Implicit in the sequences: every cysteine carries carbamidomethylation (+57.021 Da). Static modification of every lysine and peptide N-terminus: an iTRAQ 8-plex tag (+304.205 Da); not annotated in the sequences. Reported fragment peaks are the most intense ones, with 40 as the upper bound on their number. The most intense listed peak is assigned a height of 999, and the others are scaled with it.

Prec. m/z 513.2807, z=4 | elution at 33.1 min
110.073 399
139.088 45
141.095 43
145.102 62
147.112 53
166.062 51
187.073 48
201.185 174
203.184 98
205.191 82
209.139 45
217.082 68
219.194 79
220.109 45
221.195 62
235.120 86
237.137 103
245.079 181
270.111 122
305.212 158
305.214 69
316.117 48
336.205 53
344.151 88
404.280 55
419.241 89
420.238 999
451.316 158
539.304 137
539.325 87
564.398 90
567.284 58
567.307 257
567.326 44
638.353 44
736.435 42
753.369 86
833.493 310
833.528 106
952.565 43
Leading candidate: DFADEVVHPGDLK
Confidence: high
Chemical formula: C78[13C]14H144N22[15N]2O28; Calculated mass: 2049.0992 Da; Error: -2.7 ppm; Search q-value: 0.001; From protein: Tyrosine--tRNA ligase (YARS1, A0ABI8AN20); Observed mass: 2049.094 Da
Ions assigned: [(110.073, "H immonium"), (235.120, "internal-HP"), (305.212, "tag ion"), (420.238, "b1"), (451.316, "y1"), (539.304, "a2"), (564.398, "y2"), (567.307, "b2"), (753.369, "b4"), (833.493, "y5")]

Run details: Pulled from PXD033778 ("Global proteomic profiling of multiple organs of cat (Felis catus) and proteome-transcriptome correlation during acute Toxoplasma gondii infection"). Sample: Felis catus. Conditions of this sample: time: 7 days post-infection. Digestion was done with trypsin. Acquired on TripleTOF 5600.